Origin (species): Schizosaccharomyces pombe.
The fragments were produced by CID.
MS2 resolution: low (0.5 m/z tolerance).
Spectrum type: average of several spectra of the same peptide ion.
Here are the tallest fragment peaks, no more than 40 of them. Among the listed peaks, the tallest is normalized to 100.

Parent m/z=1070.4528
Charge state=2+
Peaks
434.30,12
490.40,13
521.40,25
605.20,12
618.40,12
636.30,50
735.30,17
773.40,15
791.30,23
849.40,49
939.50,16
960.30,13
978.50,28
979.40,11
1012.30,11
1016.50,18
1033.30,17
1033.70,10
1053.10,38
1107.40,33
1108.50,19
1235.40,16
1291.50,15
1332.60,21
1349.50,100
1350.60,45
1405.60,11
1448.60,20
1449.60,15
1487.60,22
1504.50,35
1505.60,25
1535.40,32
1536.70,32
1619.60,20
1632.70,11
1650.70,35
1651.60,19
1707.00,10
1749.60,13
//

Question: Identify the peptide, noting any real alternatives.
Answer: {"DM[Oxidation]QVDSVNQEENVDSGETK": "99%"}

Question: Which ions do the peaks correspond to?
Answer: 1349.50 [y12], 636.30 [y6], 849.40 [y8], 1350.60 [y12 isotope], 1650.70 [y15], 1504.50 [b13], 1107.40 [y10], 1535.40 [y14], 978.50 [y9], 1505.60 [b13 isotope], 521.40 [y5], 791.30 [b7], 1487.60 [b13-NH3], 1332.60 [y12-NH3], 1448.60 [y13], 1619.60 [b14], 1108.50 [y10 isotope], 1651.60 [y15 isotope], 1016.50 [b9-NH3], 1033.30 [b9], 735.30 [y7], 1235.40 [y11], 939.50 [y17^2], 1291.50 [b11], 773.40 [b7-H2O], 1449.60 [y13 isotope], 960.30 [y9-H2O], 1749.60 [y16], 434.30 [y4], 605.20 [b5], 618.40 [y11^2], 979.40 [y9 isotope], 1405.60 [b12], 1632.70 [y15-H2O]

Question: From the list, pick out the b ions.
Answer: b5, b7, b9, b11, b12, b13 and b14.

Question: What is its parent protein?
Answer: Probable 26S proteasome regulatory subunit rpn3 (rpn3, O42897), residues 7 to 25.

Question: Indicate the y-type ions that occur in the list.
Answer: y4, y5, y6, y7, y8, y9, y10, y11, y12, y13, y14, y15, y16 and y17.